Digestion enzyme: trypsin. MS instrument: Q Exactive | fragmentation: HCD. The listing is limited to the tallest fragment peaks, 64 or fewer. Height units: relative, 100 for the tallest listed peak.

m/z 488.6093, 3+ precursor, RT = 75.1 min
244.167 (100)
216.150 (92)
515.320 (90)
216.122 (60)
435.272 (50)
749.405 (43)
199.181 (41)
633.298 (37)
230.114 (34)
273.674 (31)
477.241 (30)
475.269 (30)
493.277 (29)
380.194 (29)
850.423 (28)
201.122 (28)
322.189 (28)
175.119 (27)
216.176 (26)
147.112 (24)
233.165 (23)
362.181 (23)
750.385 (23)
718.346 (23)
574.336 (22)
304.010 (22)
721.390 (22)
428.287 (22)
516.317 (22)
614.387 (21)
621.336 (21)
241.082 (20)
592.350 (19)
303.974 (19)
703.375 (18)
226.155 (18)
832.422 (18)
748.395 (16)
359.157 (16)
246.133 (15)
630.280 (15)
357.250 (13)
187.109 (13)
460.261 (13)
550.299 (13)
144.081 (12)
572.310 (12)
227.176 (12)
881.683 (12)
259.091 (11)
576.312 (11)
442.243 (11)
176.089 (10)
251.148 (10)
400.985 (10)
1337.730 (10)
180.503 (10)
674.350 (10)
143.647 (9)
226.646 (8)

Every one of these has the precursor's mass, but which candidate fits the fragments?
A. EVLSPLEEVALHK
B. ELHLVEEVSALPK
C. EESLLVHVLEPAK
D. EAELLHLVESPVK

Answer: B
Matches (b and y ions) = 1 for A, 11 for B, 2 for C and 1 for D.

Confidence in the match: 0.99
Ion assignments:
  147.112 y1+
  244.167 y2+
  357.250 y3+
  428.287 y4+
  515.320 y5+
  614.387 y6+
  380.194 b3+
  493.277 b4+
  592.350 b5+
  721.390 b6+
  850.423 b7+
  226.155 y2-H2O+
  362.181 b3-H2O+
  475.269 b4-H2O+
  574.336 b5-H2O+
  703.375 b6-H2O+
  832.422 b7-H2O+